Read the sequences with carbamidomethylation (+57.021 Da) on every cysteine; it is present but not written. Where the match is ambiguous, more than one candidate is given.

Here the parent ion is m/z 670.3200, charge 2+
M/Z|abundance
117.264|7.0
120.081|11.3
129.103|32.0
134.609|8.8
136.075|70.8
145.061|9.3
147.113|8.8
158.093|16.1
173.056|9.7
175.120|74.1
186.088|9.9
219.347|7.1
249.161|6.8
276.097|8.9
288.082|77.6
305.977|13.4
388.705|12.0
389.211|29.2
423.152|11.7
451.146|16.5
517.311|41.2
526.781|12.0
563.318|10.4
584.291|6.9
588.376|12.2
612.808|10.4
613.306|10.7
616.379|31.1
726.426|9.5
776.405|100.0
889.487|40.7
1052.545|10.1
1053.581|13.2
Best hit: N(deam)GDYLCVKVDR (secure, 99%)
PTMs: deamidation on N1; Matched intensity: 79%; Precursor neutral mass: 1338.625 Da; Order taken from the database: V9-D10
Fragment matches: 136.075 = Y immonium, 145.061 = a2, 158.093 = y1-17, 173.056 = b2, 175.120 = y1, 288.082 = b3, 388.705 = y6^2, 389.211 = y3, 423.152 = a4, 451.146 = b4, 517.311 = y4, 526.781 = y8^2, 584.291 = y9^2, 612.808 = y10^2, 613.306 = y10^2 M+1, 616.379 = y5, 776.405 = y6, 889.487 = y7, 1052.545 = y8

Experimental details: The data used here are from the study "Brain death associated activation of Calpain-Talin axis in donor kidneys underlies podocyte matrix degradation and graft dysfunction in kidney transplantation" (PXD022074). The sample comes from Homo sapiens. Sample details: run type: fraction series; material: kidney cortex biopsy, pooled; fraction: gel slice 07. enzyme=trypsin. Instrument = Q Exactive HF.